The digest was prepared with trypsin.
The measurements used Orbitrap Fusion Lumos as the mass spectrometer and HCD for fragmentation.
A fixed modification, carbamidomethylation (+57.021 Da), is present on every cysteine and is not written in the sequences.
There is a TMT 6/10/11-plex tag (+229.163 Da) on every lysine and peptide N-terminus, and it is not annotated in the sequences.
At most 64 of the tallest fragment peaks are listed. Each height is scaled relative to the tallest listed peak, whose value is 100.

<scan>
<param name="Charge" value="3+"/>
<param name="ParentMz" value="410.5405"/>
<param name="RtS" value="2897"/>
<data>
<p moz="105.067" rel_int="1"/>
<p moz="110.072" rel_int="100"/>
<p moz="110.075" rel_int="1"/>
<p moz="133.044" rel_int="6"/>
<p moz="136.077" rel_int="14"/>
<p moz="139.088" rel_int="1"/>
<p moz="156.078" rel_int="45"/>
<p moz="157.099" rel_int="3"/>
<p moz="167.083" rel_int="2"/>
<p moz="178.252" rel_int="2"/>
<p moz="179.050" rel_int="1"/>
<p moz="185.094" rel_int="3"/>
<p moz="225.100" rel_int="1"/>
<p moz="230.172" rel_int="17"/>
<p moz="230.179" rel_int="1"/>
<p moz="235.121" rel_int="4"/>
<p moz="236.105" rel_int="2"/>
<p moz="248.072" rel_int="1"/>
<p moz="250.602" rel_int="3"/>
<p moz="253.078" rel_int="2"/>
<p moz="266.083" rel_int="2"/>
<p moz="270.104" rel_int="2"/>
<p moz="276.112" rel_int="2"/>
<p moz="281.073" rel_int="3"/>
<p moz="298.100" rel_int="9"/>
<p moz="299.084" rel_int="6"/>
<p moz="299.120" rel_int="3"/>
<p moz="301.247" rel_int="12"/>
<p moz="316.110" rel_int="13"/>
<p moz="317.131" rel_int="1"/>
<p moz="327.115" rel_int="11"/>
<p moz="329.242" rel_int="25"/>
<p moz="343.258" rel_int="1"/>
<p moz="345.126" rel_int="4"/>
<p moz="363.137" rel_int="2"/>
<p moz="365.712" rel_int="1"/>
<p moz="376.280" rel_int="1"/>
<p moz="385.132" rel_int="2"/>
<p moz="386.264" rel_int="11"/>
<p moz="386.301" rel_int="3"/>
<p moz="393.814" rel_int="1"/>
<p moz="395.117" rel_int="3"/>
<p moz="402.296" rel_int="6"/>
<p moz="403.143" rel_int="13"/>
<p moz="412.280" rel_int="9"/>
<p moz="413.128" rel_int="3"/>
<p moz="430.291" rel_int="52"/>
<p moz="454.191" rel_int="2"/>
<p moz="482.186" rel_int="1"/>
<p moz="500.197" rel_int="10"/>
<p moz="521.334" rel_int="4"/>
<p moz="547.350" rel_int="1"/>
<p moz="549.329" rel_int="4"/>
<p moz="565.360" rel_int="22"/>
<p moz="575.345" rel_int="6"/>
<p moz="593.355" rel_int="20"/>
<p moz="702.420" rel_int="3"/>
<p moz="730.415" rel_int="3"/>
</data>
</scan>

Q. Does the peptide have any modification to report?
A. Nope.

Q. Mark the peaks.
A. y1 +H = 156.078 | y2 +C = 316.110 | y3 +S = 403.143 | y4 +P = 500.197 | y4²⁺ = 250.602 | b1 +V = 329.242 | b2 +T = 430.291 | b3 +Y = 593.355 | b4 +H = 730.415 | b4²⁺ = 365.712 | y2-H2O = 298.100 | y3-H2O = 385.132 | y4-H2O = 482.186 | b2-H2O = 412.280 | b3-H2O = 575.345 | a1 = 301.247 | a2 = 402.296 | a3 = 565.360 | a4 = 702.420 | PS-CO internal = 157.099 | PS-H2O internal = 167.083 | PS internal = 185.094 | HP internal = 235.121 | SC internal = 248.072 | PSC-H2O internal = 327.115 | PSC internal = 345.126 | immonium H = 110.072 | immonium C(cam) = 133.044 | immonium Y = 136.077 | tag ion = 230.172

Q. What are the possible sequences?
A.
1. VTYHPSCH | secure, 99%

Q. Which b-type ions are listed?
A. b1, b2, b3 and b4.